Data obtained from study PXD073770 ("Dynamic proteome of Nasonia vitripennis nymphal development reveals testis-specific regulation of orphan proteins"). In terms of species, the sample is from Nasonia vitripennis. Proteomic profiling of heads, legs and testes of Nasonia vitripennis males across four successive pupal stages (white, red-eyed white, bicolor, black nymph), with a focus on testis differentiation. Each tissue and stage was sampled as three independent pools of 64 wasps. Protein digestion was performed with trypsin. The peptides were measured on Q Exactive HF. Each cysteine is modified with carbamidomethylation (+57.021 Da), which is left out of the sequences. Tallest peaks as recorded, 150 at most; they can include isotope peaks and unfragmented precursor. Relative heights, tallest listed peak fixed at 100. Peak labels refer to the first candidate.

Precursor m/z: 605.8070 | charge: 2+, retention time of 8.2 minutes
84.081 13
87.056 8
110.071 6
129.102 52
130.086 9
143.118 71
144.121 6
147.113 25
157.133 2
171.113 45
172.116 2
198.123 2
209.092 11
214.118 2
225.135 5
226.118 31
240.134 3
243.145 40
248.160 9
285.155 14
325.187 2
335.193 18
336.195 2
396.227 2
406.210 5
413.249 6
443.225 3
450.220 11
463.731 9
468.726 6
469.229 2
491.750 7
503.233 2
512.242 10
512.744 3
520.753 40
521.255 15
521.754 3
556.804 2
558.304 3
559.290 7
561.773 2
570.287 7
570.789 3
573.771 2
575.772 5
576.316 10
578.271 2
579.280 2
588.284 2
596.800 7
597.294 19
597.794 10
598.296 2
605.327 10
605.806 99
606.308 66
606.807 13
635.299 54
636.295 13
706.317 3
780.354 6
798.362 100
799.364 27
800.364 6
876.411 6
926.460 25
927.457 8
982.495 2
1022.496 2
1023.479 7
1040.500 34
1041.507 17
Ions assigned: y7 = 798.36; precursor(2+) = 605.81; a2 = 143.12; precursor(2+) M+1 = 606.31; y6 = 635.30; y1-H2O = 129.10; b2 = 171.11; y9(2+) = 520.75; internal NK = 243.15; y9 = 1040.50; y7 M+1 = 799.36; y1 = 147.11; y8 = 926.46; precursor-NH3(2+) = 597.29; y3 = 335.19; y9 M+1 = 1041.51; y9(2+) M+1 = 521.26; b3 = 285.16; precursor(2+) M+2 = 606.81; imm K-NH3 = 84.08; y4 = 450.22; precursor-NH3(2+) M+1 = 597.79; b5 = 576.32; y9-NH3(2+) = 512.24; y1-NH3 = 130.09; y8(2+) = 463.73; y2 = 248.16; imm N = 87.06; y8 M+1 = 927.46; y9-NH3 = 1023.48; precursor-H2O(2+) = 596.80; y10(2+) = 570.29; b5-NH3 = 559.29; b4 = 413.25; y7 M+2 = 800.36; a2 M+1 = 144.12; y7-H2O = 780.35; internal NKY = 406.21; y9(2+) M+2 = 521.75; b5-H2O = 558.30; y9-NH3(2+) M+1 = 512.74; y10(2+) M+1 = 570.79; b2 M+1 = 172.12; y9-H2O = 1022.50; internal VN = 214.12; y3 M+1 = 336.20; b4-NH3 = 396.23; precursor-NH3(2+) M+2 = 598.30; y10-NH3(2+) = 561.77
Best hit: AVNKYGQDSTK (99%)
Theoretical neutral mass: 1209.5990 Da; Precursor mass error: +0.4 ppm; Explained intensity: 88%; Bonds covered: 9 of 10; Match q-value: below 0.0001